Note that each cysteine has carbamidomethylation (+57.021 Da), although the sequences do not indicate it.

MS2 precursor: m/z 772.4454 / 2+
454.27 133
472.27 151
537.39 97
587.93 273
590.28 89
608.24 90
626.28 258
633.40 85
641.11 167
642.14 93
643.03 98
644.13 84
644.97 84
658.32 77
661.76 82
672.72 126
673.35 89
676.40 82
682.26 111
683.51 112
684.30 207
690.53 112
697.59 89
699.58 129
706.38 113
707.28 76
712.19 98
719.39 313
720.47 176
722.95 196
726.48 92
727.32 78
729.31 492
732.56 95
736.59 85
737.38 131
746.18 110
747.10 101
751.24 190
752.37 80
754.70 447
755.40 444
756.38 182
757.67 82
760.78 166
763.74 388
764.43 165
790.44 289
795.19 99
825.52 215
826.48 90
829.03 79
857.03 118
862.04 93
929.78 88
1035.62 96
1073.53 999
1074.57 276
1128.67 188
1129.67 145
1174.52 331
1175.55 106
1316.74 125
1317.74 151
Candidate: VKSTPVNVPISQKF [90%]
Modified residues: none; Monoisotopic mass: 1542.8770 Da; Explained intensity: 19%; Bonds covered: 6 of 13; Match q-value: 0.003; Protein's organism: Homo sapiens; Order not shown by the fragments: S3-T4, P5-N7, P9-I10, S11-F14
Peak labels: y6+ at 719.39 | y6+ 13C at 720.47 | y13++ at 722.95 | b7+ at 726.48 | p-H2O++ at 763.74 | b8+ at 825.52 | b8+ 13C at 826.48 | b10+ at 1035.62 | y10+ at 1128.67 | y10+ 13C at 1129.67 | y12+ at 1316.74

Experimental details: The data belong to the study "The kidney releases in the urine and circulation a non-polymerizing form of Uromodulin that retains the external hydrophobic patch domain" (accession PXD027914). Sample species: Homo sapiens. Sample conditions: method: Orbitrap Fusion Lumos, chymotrypsin digest, CID. Digest: chymotrypsin. The fragmentation method was CID. Fragment m/z values are accurate only to about 0.5.